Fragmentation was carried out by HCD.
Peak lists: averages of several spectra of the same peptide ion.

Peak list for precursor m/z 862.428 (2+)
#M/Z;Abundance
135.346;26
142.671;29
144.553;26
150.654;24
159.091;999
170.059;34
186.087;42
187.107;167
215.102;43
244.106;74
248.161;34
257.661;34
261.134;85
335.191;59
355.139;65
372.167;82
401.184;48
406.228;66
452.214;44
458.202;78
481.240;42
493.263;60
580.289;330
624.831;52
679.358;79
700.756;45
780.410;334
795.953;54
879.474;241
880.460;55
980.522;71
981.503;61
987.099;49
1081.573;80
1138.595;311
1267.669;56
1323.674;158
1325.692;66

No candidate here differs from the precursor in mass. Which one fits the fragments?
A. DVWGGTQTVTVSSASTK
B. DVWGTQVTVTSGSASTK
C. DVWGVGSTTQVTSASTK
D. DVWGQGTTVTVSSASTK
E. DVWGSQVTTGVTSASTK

D. Count the b and y ions that match: 13 for A, 8 for B, 8 for C, 15 for D and 8 for E.

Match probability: 99%
Peak assignments: 159.091 imm. W; 186.087 int GQ; 187.107 a2+; 215.102 b2+; 244.106 int WG; 248.161 y2+; 335.191 y3+; 372.167 int WGQ; 401.184 b3+; 406.228 y4+; 458.202 b4+; 493.263 y5+; 580.289 y6+; 624.831 y13-H2O++; 679.358 y7+; 780.410 y8+; 879.474 y9+; 980.522 y10+; 1081.573 y11+; 1138.595 y12+; 1323.674 y14+